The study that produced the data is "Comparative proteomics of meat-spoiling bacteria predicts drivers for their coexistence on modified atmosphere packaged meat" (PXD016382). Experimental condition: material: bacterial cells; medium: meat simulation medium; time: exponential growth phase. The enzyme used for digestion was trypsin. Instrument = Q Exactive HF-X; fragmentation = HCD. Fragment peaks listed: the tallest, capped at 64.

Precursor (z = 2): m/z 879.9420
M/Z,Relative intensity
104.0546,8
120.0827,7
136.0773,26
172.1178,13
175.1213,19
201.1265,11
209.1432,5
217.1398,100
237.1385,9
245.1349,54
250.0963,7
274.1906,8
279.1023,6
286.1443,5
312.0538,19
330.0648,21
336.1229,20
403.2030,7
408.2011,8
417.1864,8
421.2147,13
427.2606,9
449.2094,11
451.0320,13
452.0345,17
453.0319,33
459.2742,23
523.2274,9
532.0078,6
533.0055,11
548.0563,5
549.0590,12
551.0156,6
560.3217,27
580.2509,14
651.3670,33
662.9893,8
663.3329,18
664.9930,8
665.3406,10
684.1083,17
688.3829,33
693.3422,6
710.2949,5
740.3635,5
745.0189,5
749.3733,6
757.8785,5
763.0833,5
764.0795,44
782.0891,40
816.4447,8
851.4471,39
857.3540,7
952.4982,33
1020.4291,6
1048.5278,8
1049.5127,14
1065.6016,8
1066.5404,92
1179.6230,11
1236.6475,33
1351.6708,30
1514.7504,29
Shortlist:
1. MIYDGINTYQTGQVR (99%)
Modified residues: none; Theoretical neutral mass: 1757.8407 Da; Precursor mass error: +16.4 ppm; Share of listed intensity explained: 60%; Bonds covered: 12 of 14; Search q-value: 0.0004; Neutral mass: 1757.869 Da; Cleavage: one end was not made by the enzyme
Interpreted peaks:
175.1213,y1
274.1906,y2
459.2742,y4
560.3217,y5
688.3829,y6
851.4471,y7
952.4982,y8
1066.5404,y9
1179.6230,y10
1236.6475,y11
1351.6708,y12
1514.7504,y13
757.8785,y13++
245.1349,b2
408.2011,b3
523.2274,b4
580.2509,b5
693.3422,b6
1048.5278,y9-H2O
1049.5127,y9-NH3
217.1398,a2
665.3406,a6
279.1023,internal-YD
286.1443,internal-DGI
336.1229,internal-YDG
449.2094,internal-IYDG
104.0546,Imm-M
136.0773,Imm-Y